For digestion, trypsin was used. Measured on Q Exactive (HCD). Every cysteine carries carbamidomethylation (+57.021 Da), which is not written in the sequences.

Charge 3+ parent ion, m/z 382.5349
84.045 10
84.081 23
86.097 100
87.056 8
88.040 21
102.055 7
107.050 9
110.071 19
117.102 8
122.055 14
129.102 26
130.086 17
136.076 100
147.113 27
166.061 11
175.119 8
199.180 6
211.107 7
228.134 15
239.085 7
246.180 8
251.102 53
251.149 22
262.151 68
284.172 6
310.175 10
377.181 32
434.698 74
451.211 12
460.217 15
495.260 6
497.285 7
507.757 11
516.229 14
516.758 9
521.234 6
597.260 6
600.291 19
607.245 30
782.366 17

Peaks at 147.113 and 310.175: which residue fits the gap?
The step is 163.062; tyrosine (Y) has residue mass 163.063 and matches it.

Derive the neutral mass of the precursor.
1144.583 Da; that is (m/z − 1.00728) times 3.

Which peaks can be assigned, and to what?
84.05 (immonium E-18) | 84.08 (immonium K-17) | 86.10 (immonium L/I) | 87.06 (immonium N) | 102.06 (immonium E) | 110.07 (immonium H) | 129.10 (y1-18) | 130.09 (y1-17) | 136.08 (immonium Y) | 147.11 (y1) | 199.18 (a2) | 251.15 (internal IH) | 310.18 (y2) | 451.21 (y8-18(2+)) | 460.22 (y8(2+)) | 495.26 (y4) | 507.76 (y9-18(2+)) | 516.76 (y9(2+)) | 782.37 (y7)

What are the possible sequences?
#1 IIHTGENAYK (99%)